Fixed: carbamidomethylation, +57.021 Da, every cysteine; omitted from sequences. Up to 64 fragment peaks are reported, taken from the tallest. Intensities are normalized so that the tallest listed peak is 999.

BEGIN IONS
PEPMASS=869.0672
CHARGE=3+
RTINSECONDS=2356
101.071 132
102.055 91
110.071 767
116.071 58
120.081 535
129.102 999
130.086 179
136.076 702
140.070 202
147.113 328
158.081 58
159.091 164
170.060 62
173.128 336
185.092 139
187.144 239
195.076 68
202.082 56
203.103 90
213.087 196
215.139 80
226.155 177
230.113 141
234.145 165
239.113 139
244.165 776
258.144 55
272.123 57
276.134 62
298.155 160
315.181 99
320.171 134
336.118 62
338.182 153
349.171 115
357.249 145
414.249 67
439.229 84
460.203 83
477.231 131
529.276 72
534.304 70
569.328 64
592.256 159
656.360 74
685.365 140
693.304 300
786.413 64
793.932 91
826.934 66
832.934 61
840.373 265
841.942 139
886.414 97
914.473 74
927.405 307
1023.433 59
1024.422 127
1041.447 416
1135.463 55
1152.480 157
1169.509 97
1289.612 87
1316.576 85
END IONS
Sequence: WKVDGVTQSSSNFQNSFTDQDSK - almost certain, 99%
Formula: C111H165N31O42
Precursor mass error: +2.7 ppm
Share of listed intensity explained: 52%
Peak labels:
  147.113 y1
  234.145 y2
  349.171 y3
  477.231 y4
  592.256 y5
  693.304 y6
  840.373 y7
  927.405 y8
  1041.447 y9
  1169.509 y10
  1316.576 y11
  315.181 b2
  414.249 b3
  529.276 b4
  685.365 b6
  786.413 b7
  914.473 b8
  1289.612 b12
  129.102 y1-18
  130.086 y1-17
  460.203 y4-17
  230.113 y4-18(2+)
  1023.433 y9-18
  1024.422 y9-17
  1152.480 y10-17
  298.155 b2-17
  202.082 internal-SN
  258.144 internal-GVT
  272.123 internal-VDG
  276.134 internal-FQ
  101.071 Imm-Q
  120.081 Imm-F
  159.091 Imm-W

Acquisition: The protease here was trypsin. Spectra were acquired on Q Exactive HF-X.